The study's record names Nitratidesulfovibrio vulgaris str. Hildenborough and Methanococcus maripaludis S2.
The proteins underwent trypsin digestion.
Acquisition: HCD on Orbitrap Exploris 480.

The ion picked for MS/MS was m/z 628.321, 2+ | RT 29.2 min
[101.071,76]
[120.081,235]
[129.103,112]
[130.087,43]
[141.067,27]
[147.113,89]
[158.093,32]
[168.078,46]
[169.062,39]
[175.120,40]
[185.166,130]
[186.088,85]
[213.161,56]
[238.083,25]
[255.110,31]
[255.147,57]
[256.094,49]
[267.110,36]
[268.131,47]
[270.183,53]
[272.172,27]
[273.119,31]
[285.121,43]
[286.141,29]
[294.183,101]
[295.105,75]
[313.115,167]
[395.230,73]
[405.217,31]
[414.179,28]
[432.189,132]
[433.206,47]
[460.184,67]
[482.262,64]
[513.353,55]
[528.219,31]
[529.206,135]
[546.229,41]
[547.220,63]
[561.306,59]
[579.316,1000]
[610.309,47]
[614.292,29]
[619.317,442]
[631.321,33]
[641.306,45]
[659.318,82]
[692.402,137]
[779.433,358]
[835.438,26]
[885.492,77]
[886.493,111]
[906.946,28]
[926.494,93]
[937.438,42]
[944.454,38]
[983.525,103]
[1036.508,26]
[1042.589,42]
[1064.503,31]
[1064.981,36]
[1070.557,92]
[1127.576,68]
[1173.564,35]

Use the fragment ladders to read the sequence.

The precursor at m/z 628.321 with charge 2+ has a neutral mass of 1254.627 Da.

The y-ion series, read from the C-terminus, with a start of 19.018 (water plus a proton):
y1 147.113: +128.095 = K
y2 294.183: +147.070 = F
y3 395.230: +101.047 = T
y4 482.262: +87.032 = S
y5 579.316: +97.054 = P
y6 692.402: +113.086 = L/I
y7 779.433: +87.031 = S
y8 926.494: +147.061 = F
y9 983.525: +57.031 = G
y10 1070.557: +87.032 = S
y11 1127.576: +57.019 = G
Whole peptide (MH+) minus the last y ion: 128.06 = Q

Here is the b series, read from the N-terminus and starting from a proton (1.007):
b2 186.088: +185.081 = possibly A + N, or G + Q
b3 273.119: +87.031 = S

This spectrum was matched to QGSGFSIPSTFK, which has a computed mass of 1254.624 Da. The mass differences alone cannot distinguish L from I.

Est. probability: 0.99
Interpreted peaks: 147.11 (y1 +K), 294.18 (y2 +F), 395.23 (y3 +T), 482.26 (y4 +S), 579.32 (y5 +P), 692.40 (y6 +I), 779.43 (y7 +S), 926.49 (y8 +F), 983.53 (y9 +G), 1070.56 (y10 +S), 1127.58 (y11 +G), 186.09 (b2 +QG), 273.12 (b3 +S), 129.10 (y1-H2O), 130.09 (y1-NH3), 561.31 (y5-H2O), 168.08 (b2-H2O), 169.06 (b2-NH3), 255.11 (b3-H2O), 256.09 (b3-NH3), 313.12 (b4-NH3), 460.18 (b5-NH3), 546.23 (b6-H2O), 547.22 (b6-NH3), 659.32 (b7-H2O), 944.45 (b10-H2O), 101.07 (a1), 158.09 (a2), 619.32 (parent-H2O^2), 268.13 (int PST-H2O), 286.14 (int PST), 405.22 (int GFSI), 120.08 (immonium F)